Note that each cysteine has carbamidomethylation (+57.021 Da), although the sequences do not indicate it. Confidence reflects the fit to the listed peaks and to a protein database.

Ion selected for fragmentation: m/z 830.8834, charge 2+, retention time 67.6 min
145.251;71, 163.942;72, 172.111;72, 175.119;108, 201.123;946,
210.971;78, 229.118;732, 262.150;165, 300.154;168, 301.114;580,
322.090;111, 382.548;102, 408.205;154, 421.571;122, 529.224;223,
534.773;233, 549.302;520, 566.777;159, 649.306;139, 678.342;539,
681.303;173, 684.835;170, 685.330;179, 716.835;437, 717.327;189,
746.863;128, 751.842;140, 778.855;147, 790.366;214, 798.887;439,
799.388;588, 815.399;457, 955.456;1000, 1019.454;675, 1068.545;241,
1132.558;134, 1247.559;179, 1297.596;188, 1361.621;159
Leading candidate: DIANDIGM(ox)HESTVSR
Estimated confidence: 99%
PTMs: oxidation on M8
Monoisotopic mass: 1659.7522 Da
Bond coverage: 10 of 14
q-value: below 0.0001
Neutral mass: 1659.752 Da
Peak identities: y9-CH4SO 955.456, a2 201.123, b2 229.118, y9 1019.454, precursor-CH4SO^2+i 799.388, int AND 301.114, y6 678.342, y5 549.302, y7 815.399, precursor-CH4SO^2 798.887, y13^2 716.835, y10-CH4SO 1068.545, y10-CH4SO^2 534.773, b5 529.224, y11 1247.559, y12^2 681.303, b3 300.154, y2 262.150, y12 1361.621, y10^2 566.777, y7^2 408.205, y12-CH4SO^2 649.306, y10 1132.558, y1 175.119

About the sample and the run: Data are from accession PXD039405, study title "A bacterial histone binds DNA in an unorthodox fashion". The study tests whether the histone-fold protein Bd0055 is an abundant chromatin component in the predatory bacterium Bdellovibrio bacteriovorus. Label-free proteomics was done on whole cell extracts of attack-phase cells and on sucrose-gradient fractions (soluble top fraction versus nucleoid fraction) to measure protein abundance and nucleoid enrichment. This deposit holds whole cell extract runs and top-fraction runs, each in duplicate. Sample details: organism: Bdellovibrio bacteriovorus; material: cells; extract: whole cell extract; method: Q Exactive, HCD, 120 min gradient. The digesting enzyme was trypsin. Fragmentation used: HCD.